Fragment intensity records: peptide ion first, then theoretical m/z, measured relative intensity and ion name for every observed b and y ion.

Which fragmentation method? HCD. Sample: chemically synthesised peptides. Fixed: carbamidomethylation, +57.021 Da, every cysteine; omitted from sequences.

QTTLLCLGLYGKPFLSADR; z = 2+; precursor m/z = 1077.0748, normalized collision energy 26
(805.420,1000) (y7+)
(990.537,667) (y9+)
(1153.600,667) (y10+)
(1323.706,667) (y12+)

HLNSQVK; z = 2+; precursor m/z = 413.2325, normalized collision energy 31
(147.113,920) (y1+)
(226.616,20) (b4++)
(246.181,350) (y2+)
(251.150,980) (b2+)
(290.646,50) (b5++)
(365.193,200) (b3+)
(374.240,50) (y3+)
(452.225,220) (b4+)
(461.272,210) (y4+)
(575.315,920) (y5+)
(580.284,730) (b5+)
(679.352,210) (b6+)
(688.399,1000) (y6+)

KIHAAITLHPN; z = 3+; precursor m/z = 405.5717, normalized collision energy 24
(133.061,60) (y1+)
(190.126,40) (b3++)
(225.645,160) (b4++)
(230.114,970) (y2+)
(242.186,10) (b2+)
(261.163,530) (b5++)
(291.156,180) (y5++)
(317.705,330) (b6++)
(347.698,170) (y6++)
(367.172,150) (y3+)
(368.229,110) (b7++)
(379.245,210) (b3+)
(383.216,20) (y7++)
(418.735,10) (y8++)
(424.771,30) (b8++)
(450.282,120) (b4+)
(480.257,250) (y4+)
(487.264,50) (y9++)
(493.301,240) (b9++)
(521.319,440) (b5+)
(543.806,80) (y10++)
(581.304,1000) (y5+)
(634.404,60) (b6+)
(694.388,350) (y6+)
(735.451,20) (b7+)
(765.425,80) (y7+)
(836.462,20) (y8+)
(848.535,110) (b8+)

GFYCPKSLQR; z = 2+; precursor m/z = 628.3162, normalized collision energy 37
(175.119,110) (y1+)
(205.097,140) (b2+)
(303.178,30) (y2+)
(316.198,20) (y5++)
(364.724,90) (y6++)
(368.160,100) (b3+)
(416.262,40) (y3+)
(444.740,140) (y7++)
(503.294,180) (y4+)
(526.271,40) (y8++)
(599.805,10) (y9++)
(631.389,110) (y5+)
(728.441,1000) (y6+)
(888.472,280) (y7+)
(1051.535,130) (y8+)

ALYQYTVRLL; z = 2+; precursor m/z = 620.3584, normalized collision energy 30
(132.102,10) (y1+)
(185.128,230) (b2+)
(245.186,40) (y2+)
(348.192,110) (b3+)
(401.287,140) (y3+)
(446.766,30) (y7++)
(476.250,60) (b4+)
(498.269,50) (b8++)
(500.355,120) (y4+)
(528.298,90) (y8++)
(601.403,450) (y5+)
(639.314,30) (b5+)
(740.361,10) (b6+)
(764.466,1000) (y6+)
(892.525,490) (y7+)
(995.531,50) (b8+)
(1055.588,350) (y8+)
(1108.615,10) (b9+)

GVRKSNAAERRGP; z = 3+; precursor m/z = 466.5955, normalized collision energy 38
(116.071,169) (y1+)
(157.097,157) (b2+)
(173.092,236) (y2+)
(243.151,820) (y4++)
(329.193,135) (y3+)
(357.206,135) (b7++)
(435.731,157) (y8++)
(479.247,528) (y9++)
(528.325,112) (b5+)
(535.297,191) (b10++)
(543.294,1000) (y10++)
(642.368,214) (b6+)
(913.485,112) (b9+)

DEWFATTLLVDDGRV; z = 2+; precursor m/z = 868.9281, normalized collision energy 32
(245.077,310) (b2+)
(331.209,400) (y3+)
(431.156,720) (b3+)
(446.236,380) (y4+)
(561.263,480) (y5+)
(578.225,270) (b4+)
(649.262,170) (b5+)
(660.331,510) (y6+)
(773.415,730) (y7+)
(886.499,500) (y8+)
(987.547,530) (y9+)
(1088.595,990) (y10+)
(1159.632,1000) (y11+)
(1306.700,500) (y12+)

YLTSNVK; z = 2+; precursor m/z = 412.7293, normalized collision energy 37
(147.113,360) (y1+)
(246.181,480) (y2+)
(277.155,90) (b2+)
(360.224,310) (y3+)
(447.256,430) (y4+)
(548.304,1000) (y5+)
(661.388,240) (y6+)